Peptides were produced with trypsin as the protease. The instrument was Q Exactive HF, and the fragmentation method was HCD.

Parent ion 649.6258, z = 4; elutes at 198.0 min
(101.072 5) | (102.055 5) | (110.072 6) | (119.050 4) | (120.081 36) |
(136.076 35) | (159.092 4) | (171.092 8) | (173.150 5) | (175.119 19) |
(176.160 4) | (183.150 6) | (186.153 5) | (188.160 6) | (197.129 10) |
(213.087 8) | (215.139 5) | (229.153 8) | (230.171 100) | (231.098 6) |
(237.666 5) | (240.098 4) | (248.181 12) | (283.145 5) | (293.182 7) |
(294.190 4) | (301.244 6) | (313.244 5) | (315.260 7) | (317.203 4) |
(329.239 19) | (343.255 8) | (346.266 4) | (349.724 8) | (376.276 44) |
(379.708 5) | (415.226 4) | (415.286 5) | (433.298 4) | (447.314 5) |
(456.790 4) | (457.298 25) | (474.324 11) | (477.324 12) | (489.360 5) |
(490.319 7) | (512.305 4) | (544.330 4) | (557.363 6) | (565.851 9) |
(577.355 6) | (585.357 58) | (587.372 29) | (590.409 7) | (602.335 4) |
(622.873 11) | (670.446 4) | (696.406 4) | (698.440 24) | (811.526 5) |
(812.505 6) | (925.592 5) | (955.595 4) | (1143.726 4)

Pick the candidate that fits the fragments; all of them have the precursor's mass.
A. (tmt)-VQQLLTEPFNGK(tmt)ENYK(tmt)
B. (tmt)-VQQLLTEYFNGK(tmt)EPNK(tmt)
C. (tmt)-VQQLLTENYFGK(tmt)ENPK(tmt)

The answer is B. Match counts for b and y ions: 6 for A, 12 for B and 9 for C.

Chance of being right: 0.99
Fragment annotation: immonium Q (101.072), immonium E (102.055), immonium F (120.081), immonium Y (136.076), internal LT-H2O (197.129), internal TE-H2O (213.087), internal LT (215.139), tag ion (230.171), internal TE (231.098), y3++ (294.190), a1 (301.244), b1 (329.239), y1 (376.276), internal GK(tmt) (415.286), b2 (457.298), y2 (490.319), internal GK(tmt)E (544.330), a3 (557.363), y6++ (565.851), b3 (585.357), y3 (587.372), y7++ (622.873), a4 (670.446), y8++ (696.406), b4 (698.440), b5 (811.526)